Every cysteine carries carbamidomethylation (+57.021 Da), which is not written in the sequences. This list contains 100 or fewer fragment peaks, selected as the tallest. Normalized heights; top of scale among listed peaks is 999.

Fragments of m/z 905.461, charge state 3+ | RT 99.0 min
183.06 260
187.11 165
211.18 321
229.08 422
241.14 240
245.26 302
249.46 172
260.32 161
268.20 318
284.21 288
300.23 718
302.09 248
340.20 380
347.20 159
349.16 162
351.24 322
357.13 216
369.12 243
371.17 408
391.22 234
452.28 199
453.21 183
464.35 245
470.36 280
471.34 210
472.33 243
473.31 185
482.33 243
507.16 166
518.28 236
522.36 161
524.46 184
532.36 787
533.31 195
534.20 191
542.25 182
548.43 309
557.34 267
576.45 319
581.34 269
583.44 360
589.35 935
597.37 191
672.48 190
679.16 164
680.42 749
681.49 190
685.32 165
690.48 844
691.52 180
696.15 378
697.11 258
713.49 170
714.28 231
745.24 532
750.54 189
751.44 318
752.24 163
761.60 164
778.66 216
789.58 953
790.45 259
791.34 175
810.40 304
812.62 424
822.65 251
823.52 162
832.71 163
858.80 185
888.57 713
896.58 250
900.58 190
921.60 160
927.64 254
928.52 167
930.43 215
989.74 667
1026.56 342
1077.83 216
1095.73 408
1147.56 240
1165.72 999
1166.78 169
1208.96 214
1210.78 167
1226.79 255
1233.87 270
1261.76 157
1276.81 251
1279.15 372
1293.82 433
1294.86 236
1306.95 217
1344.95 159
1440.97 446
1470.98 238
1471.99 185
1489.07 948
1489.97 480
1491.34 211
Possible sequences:
1) QNNLQDVDVSIPLGTMTVVTGPSGSGK, probability 99%
Elemental formula: C114H192N32O42S
Calculated mass: 2713.3593 Da
Intensity explained: 36%
Bond coverage: 14 of 26
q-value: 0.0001
Observed mass: 2713.361 Da
Peaks accounted for: b3 = 357.13, b4-H2O = 452.28, b4 = 470.36, y6 = 532.36, y6 13C = 533.31, b5-NH3 = 581.34, y7 = 589.35, y8-H2O = 672.48, y8 = 690.48, y8 13C = 691.52, b6 = 713.49, y16^2 = 745.24, y9 = 789.58, y9 13C = 790.45, b7 = 812.62, y10 = 888.57, b8 = 927.64, b8 13C = 928.52, y11 = 989.74, b9 = 1026.56, b10-H2O = 1095.73, b11 = 1226.79, y26^2 = 1293.82, y16 = 1489.07, y16 13C = 1489.97

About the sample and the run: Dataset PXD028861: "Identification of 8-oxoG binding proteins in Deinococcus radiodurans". Organism: Deinococcus radiodurans R1 = ATCC 13939 = DSM 20539. Proteins were cut into peptides with trypsin. Fragmentation by HCD. Fragment tolerance: 0.5 m/z.